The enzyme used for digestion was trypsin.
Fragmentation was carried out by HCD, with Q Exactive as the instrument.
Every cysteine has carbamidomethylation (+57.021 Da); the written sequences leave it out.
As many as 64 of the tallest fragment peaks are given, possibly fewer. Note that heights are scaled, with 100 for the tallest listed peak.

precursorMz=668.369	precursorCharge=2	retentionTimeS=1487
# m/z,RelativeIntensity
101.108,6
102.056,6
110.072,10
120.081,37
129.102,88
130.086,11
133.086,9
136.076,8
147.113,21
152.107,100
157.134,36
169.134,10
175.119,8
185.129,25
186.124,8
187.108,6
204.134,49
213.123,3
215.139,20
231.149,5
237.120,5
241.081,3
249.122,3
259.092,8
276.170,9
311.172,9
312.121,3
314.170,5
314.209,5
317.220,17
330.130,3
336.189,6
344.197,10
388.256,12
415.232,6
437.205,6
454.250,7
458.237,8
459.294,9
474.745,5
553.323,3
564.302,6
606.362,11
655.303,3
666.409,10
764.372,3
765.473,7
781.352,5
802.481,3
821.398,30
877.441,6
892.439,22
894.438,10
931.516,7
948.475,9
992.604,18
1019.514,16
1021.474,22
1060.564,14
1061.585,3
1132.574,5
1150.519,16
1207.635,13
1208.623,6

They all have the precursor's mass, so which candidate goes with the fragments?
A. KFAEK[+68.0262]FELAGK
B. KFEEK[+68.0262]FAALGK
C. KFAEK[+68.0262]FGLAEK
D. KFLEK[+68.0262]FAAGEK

Answer: B (KFEEK[+68.0262]FAALGK).

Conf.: 99%
Peak labels: a1 101.108 | imm E 102.056 | imm F 120.081 | y1-H2O 129.102 | y1-NH3 130.086 | y1 147.113 | y2-H2O 186.124 | y2-NH3 187.108 | y2 204.134 | b2 276.170 | y3 317.220 | y4 388.256 | int(K[+68.0262]FA) 415.232 | y5 459.294 | b7++ 474.745 | y6 606.362 | y7 802.481 | b6 877.441 | y8 931.516 | b7 948.475 | b8 1019.514 | y9 1060.564 | y10 1207.635